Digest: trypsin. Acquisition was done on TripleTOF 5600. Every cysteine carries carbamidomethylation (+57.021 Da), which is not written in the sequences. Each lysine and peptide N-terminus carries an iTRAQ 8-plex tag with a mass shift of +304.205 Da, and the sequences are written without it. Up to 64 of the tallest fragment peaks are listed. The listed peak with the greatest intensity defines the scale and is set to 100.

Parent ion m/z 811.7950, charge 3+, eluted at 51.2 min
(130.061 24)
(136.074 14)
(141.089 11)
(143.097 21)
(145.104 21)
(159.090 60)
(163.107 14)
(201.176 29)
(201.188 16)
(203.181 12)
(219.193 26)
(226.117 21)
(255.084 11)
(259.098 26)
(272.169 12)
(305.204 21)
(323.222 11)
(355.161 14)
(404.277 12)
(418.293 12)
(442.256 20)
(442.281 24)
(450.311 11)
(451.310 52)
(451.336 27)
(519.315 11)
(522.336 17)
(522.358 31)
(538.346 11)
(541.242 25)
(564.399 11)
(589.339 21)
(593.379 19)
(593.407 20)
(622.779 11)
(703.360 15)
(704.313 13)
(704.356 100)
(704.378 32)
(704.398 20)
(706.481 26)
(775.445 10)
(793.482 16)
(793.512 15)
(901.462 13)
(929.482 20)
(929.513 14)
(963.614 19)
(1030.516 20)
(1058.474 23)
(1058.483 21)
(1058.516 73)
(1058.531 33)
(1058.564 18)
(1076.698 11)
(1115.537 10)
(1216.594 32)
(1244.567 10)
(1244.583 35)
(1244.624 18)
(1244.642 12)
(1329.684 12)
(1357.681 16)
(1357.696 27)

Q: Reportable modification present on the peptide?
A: Modifications to report: none.

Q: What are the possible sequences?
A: HFDPQEWILGLSLAAK, probability 0.99

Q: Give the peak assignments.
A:
mz,ion
704.356,b3
1058.516,b6
159.090,imm. W
451.310,y1
1244.583,b7
522.358,y2
706.481,y4
541.242,internal PQEW
589.339,b2
929.482,b5
963.614,y7
1357.681,b8
793.512,y5
355.161,internal PQE
1329.684,a8
1076.698,y8

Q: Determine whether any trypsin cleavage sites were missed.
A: There are none.

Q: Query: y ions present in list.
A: y1, y2, y4, y5, y7 and y8.

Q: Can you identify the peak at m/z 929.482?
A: m/z 929.482 = b5; the first 5 residues (HFDPQ), charge 1+.